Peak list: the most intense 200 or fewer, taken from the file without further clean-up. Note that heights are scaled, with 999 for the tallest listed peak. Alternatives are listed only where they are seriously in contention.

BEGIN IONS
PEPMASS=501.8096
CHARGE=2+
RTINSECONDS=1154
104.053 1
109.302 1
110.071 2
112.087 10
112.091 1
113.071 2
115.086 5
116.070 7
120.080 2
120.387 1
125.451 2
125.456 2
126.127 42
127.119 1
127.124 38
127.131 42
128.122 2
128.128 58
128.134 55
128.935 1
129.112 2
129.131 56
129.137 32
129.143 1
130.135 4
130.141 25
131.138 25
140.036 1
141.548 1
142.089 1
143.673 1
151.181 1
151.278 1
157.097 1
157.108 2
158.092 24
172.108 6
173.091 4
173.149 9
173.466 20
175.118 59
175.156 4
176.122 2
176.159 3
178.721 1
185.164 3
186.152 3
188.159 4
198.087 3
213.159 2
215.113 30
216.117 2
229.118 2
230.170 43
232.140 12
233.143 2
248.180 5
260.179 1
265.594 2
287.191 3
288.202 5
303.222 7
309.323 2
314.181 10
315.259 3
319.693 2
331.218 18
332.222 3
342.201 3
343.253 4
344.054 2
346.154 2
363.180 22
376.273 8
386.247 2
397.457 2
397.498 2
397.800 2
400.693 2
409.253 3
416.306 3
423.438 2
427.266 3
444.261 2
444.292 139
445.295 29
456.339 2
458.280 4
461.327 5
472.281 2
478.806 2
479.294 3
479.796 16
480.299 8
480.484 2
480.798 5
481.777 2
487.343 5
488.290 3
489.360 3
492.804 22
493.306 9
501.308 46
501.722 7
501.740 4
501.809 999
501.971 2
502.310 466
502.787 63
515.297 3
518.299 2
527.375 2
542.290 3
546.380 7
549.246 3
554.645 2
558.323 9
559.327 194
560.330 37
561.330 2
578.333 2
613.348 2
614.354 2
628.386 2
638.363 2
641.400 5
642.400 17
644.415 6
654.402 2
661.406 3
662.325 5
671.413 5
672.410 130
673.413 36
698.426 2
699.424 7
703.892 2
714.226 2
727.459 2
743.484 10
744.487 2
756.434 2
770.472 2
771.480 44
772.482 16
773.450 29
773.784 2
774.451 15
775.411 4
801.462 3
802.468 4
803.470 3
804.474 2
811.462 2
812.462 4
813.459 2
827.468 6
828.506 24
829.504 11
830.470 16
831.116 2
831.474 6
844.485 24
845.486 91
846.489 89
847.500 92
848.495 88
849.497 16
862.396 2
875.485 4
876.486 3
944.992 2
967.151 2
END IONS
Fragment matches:
- y1, 175.118
- y2, 232.140
- y4, 444.292
- b1, 331.218
- b3, 559.327
- b4, 672.410
- b5, 771.480
- b6, 828.506
- y1-H2O, 157.108
- y1-NH3, 158.092
- y2-NH3, 215.113
- y3-NH3, 314.181
- y4-NH3, 427.266
- y5-NH3, 542.290
- b4-H2O, 654.402
- a1, 303.222
- a2, 416.306
- a4, 644.415
- a5, 743.484
- prec-H2O 2+, 492.804
- prec 2+, 501.809
- int VG, 157.097
- int LV-CO, 185.164
- int LV, 213.159
- int LD, 229.118
- int LDL, 342.201
- R-NH3 immonium, 112.087
- R immonium, 129.112
- intact tag, 230.170
- reporter, 126.127
- reporter, 127.119
- reporter, 127.124
- reporter, 127.131
- reporter, 128.122
- reporter, 128.128
- reporter, 128.134
- reporter, 129.131
- reporter, 129.137
- reporter, 129.143
- reporter, 130.135
- reporter, 130.141
- reporter, 131.138
- y1 M+1, 176.122
- y2-NH3 M+1, 216.117
- y2 M+1, 233.143
- b1 M+1, 332.222
- y4 M+1, 445.295
- prec-H2O 2+ M+1, 493.306
- prec 2+ M+1, 502.310
- b3 M+1, 560.330
- b3 M+2, 561.330
- b4 M+1, 673.413
- a5 M+1, 744.487
- b5 M+1, 772.482
- b6 M+1, 829.504
Sequences that fit:
- (+229.16)-TLDLVGR [40%]
- (+229.16)-TIDLVGR [40%]
Observed mass: 1001.605 Da
Another precursor seems to contribute: (+229.16)-LLADGMR, 2+, precursor 502.79. Ions: y3 363.180, b2 456.339, b3 527.375, y5 549.246, b4 642.400, y6 662.325, b5 699.424

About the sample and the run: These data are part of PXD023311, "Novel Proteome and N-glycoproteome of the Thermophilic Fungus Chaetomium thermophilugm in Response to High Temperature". The sample was obtained from Thermochaetoides thermophila. Proteolytic enzyme: trypsin. Instrument = Q Exactive Plus; fragmentation = HCD.